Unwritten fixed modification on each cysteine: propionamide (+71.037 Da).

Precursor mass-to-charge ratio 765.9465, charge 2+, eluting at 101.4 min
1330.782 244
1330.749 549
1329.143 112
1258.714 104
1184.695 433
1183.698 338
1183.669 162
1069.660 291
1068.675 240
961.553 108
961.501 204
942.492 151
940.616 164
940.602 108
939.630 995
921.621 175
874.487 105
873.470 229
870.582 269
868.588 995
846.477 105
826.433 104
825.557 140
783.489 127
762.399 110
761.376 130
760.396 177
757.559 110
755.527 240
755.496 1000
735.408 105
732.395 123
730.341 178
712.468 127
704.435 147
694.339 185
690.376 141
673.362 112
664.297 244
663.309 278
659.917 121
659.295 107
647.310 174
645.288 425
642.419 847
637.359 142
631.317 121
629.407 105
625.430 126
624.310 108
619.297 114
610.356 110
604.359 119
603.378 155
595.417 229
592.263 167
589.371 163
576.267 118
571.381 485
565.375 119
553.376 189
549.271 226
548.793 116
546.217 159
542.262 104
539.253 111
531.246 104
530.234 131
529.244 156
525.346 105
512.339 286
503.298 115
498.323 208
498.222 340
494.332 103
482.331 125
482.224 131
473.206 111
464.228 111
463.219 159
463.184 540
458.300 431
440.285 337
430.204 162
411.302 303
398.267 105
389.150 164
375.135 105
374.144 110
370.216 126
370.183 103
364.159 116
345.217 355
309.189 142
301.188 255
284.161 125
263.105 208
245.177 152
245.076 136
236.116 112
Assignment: TVFDEAIIAILTPK, almost certain, 99%
Mods: none | Chemical formula: C72H119N15O21 | Cleavages seen: 10 of 13 | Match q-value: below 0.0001 | Protein: Rho-related GTP-binding protein RhoQ (RHOQ, P17081) | Location: 173-186 | Protein's organism: Homo sapiens | Observed mass: 1529.878 Da | Order not fixed by the main ion series: T1-V2, T12-K14
Fragment ions:
345.217 → y3
440.285 → y4-H2O
458.300 → y4
463.184 → FDEA internal
463.219 → b4
553.376 → y5-H2O
571.381 → y5
592.263 → b5
642.419 → y6
645.288 → b6-H2O
663.309 → b6
755.496 → y7
868.588 → y8
921.621 → y9-H2O
939.630 → y9
942.492 → b9-H2O
1068.675 → y10
1183.698 → y11
1184.695 → y11 13C
1330.749 → y12

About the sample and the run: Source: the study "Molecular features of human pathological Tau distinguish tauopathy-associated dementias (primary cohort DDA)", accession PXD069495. Taxonomy: Homo sapiens. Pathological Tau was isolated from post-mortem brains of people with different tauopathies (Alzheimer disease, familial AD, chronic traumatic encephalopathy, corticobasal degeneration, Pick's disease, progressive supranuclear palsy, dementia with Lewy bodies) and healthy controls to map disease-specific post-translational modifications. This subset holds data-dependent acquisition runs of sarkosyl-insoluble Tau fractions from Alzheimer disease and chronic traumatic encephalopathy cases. Cortex homogenised, sarkosyl-insoluble fraction isolated by ultracentrifugation, FASP trypsin digestion with acrylamide alkylation, C18 desalting; nanoElute C18 90 min gradient on timsTOF Pro in DDA-PASEF mode. Proteins were proteolysed with trypsin. Tandem mass spectra were obtained on timsTOF Pro.